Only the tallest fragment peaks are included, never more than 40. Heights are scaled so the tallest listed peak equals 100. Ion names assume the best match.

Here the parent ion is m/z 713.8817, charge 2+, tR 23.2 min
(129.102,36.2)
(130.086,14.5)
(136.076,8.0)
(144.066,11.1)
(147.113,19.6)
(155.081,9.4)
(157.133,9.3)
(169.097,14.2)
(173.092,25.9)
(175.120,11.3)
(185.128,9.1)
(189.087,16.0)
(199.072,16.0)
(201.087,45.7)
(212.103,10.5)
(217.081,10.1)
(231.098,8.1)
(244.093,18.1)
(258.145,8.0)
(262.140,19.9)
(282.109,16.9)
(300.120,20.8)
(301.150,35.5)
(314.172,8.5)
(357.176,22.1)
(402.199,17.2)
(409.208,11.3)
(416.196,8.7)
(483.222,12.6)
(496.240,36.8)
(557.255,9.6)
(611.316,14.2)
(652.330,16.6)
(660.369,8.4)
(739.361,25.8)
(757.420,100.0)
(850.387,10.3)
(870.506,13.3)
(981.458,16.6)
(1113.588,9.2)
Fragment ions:
- 147.113: y1 +K
- 660.369: y6
- 757.420: y7 +P
- 870.506: y8 +L
- 1113.588: y10 +DQ
- 201.087: b2 +AE
- 314.172: b3 +L
- 557.255: b5 +DQ
- 129.102: y1-H2O
- 130.086: y1-NH3
- 652.330: b6-H2O
- 173.092: a2
- 357.176: int. LDQ
- 483.222: int. PGAQE
- 611.316: int. PGAQEK
Call: AELDQLPGAQEKK (confidence 99%)
Formula: C61H103N17O22
Monoisotopic mass: 1425.7464 Da
Error: +1.7 ppm
Intensity explained: 48%
Protein: Broad substrate specificity ATP-binding cassette transporter ABCG2 (Abcg2, Q7TMS5)
Species: Mus musculus
Observed mass: 1425.749 Da
Stretches of unproven order: A1-E2, D4-Q5, G8-K12

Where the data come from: In terms of species, the sample is from Mus musculus. Recorded for this sample: material: kidney mitochondrial membranes; genotype: wild type; health: healthy; time: age 4-5 weeks. Proteins were proteolysed with trypsin. The instrument in this experiment was Q Exactive HF; ions were fragmented by HCD.